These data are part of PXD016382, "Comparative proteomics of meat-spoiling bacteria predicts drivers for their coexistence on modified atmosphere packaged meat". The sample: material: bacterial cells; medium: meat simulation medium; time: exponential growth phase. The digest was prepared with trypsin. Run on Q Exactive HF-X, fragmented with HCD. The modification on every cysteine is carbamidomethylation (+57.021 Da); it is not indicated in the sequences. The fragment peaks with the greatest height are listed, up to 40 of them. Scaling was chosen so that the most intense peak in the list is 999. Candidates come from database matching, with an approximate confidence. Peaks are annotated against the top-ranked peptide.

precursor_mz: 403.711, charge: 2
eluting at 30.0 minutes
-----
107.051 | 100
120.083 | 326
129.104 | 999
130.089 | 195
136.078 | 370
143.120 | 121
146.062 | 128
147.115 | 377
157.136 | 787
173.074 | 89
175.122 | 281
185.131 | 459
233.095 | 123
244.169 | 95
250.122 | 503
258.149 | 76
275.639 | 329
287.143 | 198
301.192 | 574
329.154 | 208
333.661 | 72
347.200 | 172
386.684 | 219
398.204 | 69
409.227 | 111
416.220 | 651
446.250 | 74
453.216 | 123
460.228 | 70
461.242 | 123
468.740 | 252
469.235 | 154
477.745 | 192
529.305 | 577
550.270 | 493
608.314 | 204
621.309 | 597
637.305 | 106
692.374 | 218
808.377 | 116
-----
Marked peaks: 147.12 (y1), 244.17 (y2), 301.19 (y3), 416.22 (y4), 529.31 (y5), 692.37 (y6), 129.10 (y1-H2O), 130.09 (y1-NH3), 250.12 (a2), 136.08 (imm Y)
Best match: NYIDGPK (prob. 99%)
PTMs: none | Chemical formula: C36H55N9O12 | Theoretical neutral mass: 805.3970 Da | Explained intensity: 42% | Measured neutral mass: 805.407 Da